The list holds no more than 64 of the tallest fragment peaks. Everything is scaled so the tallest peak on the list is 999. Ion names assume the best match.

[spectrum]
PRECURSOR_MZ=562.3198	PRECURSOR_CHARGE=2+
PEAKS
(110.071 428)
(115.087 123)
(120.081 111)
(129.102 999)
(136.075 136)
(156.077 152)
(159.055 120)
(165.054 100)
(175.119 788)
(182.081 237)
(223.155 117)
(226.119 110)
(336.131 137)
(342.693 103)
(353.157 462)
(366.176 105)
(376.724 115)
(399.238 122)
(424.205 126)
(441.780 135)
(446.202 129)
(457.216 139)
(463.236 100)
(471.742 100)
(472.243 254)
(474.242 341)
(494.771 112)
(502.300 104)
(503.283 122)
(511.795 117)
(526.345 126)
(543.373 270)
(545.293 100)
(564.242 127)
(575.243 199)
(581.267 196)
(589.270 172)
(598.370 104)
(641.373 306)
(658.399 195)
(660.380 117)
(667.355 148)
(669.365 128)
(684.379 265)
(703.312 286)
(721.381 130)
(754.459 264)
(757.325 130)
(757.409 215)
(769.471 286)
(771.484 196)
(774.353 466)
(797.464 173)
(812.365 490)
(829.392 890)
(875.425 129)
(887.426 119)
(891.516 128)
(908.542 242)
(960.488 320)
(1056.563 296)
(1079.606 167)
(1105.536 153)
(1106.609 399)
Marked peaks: 175.119: y1 | 543.373: y4 | 658.399: y5 | 771.484: y6 | 908.542: y7 | 511.795: y8²⁺ | 353.157: b3 | 581.267: b5 | 526.345: y4-NH3 | 641.373: y5-NH3 | 754.459: y6-NH3 | 891.516: y7-NH3 | 503.283: y8-NH3²⁺ | 336.131: b3-NH3 | 564.242: b5-NH3 | 366.176: int HID | 110.071: immonium H
Likeliest peptide: TNHIDIVRR
Assignment confidence: 99%
Modifications: none | Molecular formula: C47H82N18O14 | Calculated mass: 1122.6258 Da | Precursor mass error: -0.7 ppm | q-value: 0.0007 | Protein match: Acetyl-CoA hydrolase (CELE_ZK1320.9, Q09657) | Location: 330-338 | Protein's organism: Caenorhabditis elegans | Precursor neutral mass: 1122.625 Da | Termini: one end was not made by the enzyme | Residues whose order the peaks leave open: I6-R8

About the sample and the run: Origin (species): Caenorhabditis elegans. Recorded for this sample: strain: syp-4::ha(ie29); gfp::cosa-1(meIs8); genotype: HA-tagged SYP-4, GFP-tagged COSA-1; material: meiotic nuclei from germline; time: young adult (48 hours after L1); medium: peptone-enriched nematode growth medium with E. coli OP50; treatment: bait: anti-HA antibody (SYP-4::HA); extract: anti-HA immunoprecipitation, in-gel digestion. Protein digestion was performed with chymotrypsin.